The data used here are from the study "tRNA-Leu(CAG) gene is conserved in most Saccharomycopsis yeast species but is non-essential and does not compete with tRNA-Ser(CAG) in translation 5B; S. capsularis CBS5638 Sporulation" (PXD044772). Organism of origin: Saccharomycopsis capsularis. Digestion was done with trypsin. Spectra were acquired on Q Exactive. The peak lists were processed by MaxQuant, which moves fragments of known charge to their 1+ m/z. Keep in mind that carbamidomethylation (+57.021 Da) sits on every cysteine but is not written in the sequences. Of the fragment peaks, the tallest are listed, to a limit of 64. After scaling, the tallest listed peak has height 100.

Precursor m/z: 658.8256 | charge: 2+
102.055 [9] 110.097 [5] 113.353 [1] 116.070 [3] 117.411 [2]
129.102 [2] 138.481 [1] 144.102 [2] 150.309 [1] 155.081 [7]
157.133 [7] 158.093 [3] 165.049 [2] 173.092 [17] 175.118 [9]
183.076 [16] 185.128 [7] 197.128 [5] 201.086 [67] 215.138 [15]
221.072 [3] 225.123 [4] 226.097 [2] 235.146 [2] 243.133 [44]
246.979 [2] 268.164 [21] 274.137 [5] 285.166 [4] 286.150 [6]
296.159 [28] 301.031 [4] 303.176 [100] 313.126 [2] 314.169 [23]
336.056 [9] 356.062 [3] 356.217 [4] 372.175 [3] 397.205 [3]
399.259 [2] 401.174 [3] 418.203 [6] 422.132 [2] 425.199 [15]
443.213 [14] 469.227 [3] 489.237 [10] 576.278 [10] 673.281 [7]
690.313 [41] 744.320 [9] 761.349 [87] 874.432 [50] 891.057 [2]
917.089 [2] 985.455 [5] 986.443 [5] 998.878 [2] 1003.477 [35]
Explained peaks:
175.118  y1
303.176  y2
418.203  y3
489.237  y4
690.313  y6
761.349  y7
874.432  y8
1003.477  y9
201.086  b2
314.169  b3
443.213  b4
158.093  y1-NH3
285.166  y2-H2O
286.150  y2-NH3
401.174  y3-NH3
673.281  y6-NH3
744.320  y7-NH3
372.175  y7-H2O++
985.455  y9-H2O
986.443  y9-NH3
183.076  b2-H2O
296.159  b3-H2O
425.199  b4-H2O
102.055  a1
173.092  a2
157.133  int AI-CO
185.128  int AI
215.138  int IE-CO
225.123  int IE-H2O
243.133  int IE
356.217  int IEI
Likeliest peptide: EAIEIANSADQR, 99%
Elemental formula: C53H89N17O22; Error: -0.1 ppm; Matched intensity: 85%; Backbone bonds with an ion: 9 of 11; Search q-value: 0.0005; Source protein: Hsp70 family ATPase (DASC09_040250, A0AAV5QP65); Protein positions: 551-562